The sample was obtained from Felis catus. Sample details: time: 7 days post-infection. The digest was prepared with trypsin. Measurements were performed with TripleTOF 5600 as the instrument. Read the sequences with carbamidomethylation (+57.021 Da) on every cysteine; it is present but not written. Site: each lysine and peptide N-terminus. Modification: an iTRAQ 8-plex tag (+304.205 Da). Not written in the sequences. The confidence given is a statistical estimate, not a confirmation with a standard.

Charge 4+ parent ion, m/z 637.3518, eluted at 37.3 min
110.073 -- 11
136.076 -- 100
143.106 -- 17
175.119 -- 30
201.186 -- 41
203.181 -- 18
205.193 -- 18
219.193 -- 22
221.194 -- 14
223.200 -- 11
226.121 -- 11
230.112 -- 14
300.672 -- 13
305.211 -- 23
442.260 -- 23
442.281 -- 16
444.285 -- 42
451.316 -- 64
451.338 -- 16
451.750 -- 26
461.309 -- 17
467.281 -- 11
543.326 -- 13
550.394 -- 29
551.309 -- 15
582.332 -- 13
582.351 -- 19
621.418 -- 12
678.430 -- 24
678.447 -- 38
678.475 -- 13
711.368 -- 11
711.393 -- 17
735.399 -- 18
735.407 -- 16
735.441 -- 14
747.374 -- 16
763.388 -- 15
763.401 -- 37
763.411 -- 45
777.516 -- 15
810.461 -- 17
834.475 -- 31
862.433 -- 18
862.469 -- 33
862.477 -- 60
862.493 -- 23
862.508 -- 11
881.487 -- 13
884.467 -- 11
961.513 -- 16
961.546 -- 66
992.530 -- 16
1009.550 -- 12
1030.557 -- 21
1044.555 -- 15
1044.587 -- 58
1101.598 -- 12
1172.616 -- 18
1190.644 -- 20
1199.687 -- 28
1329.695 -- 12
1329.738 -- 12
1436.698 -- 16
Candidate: HTGYVVTQMDGLYVGAVK, 99%
Modifications: only the fixed ones
Monoisotopic mass: 2545.3824 Da
Explained intensity: 44%
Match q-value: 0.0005
Protein match: Phospholipase B-like (PLBD1, A0ABI7ZFE1)
Neutral mass: 2545.378 Da
Residues whose order the peaks leave open: H1-T2, T7-Q8, M9-D10, L12-Y13
Labelled peaks: 110.073 [immonium H], 136.076 [immonium Y], 300.672 [b3++], 305.211 [intact tag], 451.316 [y1+], 543.326 [b2+], 550.394 [y2+], 582.332 [b3-H2O+], 621.418 [y3+], 678.447 [y4+], 735.407 [a4+], 747.374 [b11++], 763.401 [b4+], 777.516 [y5+], 834.475 [a5+], 862.469 [b5+], 961.546 [b6+], 1044.555 [y17-NH3++], 1044.587 [b7-H2O+], 1172.616 [b8-H2O+], 1190.644 [b8+], 1436.698 [b10+]